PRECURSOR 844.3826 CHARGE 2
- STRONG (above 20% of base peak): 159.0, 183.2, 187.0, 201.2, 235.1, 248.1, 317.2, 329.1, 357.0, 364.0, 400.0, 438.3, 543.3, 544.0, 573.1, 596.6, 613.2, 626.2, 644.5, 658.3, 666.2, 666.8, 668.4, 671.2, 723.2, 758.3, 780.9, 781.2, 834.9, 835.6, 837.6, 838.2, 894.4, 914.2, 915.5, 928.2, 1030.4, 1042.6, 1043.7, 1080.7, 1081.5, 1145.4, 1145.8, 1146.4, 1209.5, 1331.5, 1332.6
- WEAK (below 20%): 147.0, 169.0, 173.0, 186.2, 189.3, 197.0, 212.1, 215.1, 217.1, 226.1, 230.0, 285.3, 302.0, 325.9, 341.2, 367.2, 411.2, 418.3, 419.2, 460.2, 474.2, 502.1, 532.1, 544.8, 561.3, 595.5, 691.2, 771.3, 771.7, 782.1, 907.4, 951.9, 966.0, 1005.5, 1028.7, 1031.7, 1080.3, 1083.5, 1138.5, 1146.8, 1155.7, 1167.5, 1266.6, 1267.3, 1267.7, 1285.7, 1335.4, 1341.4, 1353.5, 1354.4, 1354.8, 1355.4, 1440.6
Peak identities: y12+ at 1331.5 | y10+ at 1030.4 | y2+ at 248.1 | y12+ 13C at 1332.6 | y12++ at 666.2 | a4+ or y3-H2O+ at 329.1 | y13++ at 723.2 | precursor-H2O++ at 834.9 | b5+ at 543.3 | y11+ at 1145.8 | b4+ at 357.0 | imm W at 159.0 | y9+ at 915.5 | b6+ at 658.3 | y7+ at 771.3 | y4+ at 418.3 | b14+ at 1440.6 | b13+ at 1341.4 | b3-H2O+ at 226.1 | y1+ at 147.0 | b11-NH3+ at 1138.5
Peptide call: GAN(+0.98)LWDDGSTHDAVTK (good)
Modifications: deamidation on N3 | Molecular formula: C71H106N20O28 | Matched intensity: 30% | Bonds covered: 10 of 15 | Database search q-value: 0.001

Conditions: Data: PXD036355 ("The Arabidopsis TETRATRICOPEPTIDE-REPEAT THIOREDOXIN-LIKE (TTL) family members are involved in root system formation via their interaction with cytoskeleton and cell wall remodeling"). Sampled organism(s): Arabidopsis thaliana. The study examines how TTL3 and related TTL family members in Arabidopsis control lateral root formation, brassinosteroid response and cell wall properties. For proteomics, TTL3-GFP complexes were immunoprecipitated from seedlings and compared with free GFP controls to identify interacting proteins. The sample: material: seedlings (2-week-old); extract: anti-GFP immunoprecipitate. The sample was digested using trypsin. Instrument of acquisition: Orbitrap Fusion. Low-resolution MS/MS; allow 0.5 m/z on fragment masses.